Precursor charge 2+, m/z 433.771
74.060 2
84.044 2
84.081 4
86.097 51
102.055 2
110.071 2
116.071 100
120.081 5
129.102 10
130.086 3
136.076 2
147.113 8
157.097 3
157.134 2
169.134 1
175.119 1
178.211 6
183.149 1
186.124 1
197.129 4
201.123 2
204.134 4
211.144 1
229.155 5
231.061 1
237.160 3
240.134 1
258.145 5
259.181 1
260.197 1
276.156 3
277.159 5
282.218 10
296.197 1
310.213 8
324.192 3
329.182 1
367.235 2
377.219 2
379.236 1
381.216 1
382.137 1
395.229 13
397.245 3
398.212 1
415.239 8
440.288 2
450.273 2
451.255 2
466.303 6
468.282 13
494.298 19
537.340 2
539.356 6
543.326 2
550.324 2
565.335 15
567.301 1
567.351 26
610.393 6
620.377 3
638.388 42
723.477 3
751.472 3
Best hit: no reliable match

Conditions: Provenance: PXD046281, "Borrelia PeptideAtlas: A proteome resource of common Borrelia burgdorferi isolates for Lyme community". Sample source (organism): Borreliella burgdorferi. Sample conditions: run type: fraction series; strain: B31-5A4; extract: total proteome, high pH reversed-phase fractionation; fraction: fraction 10.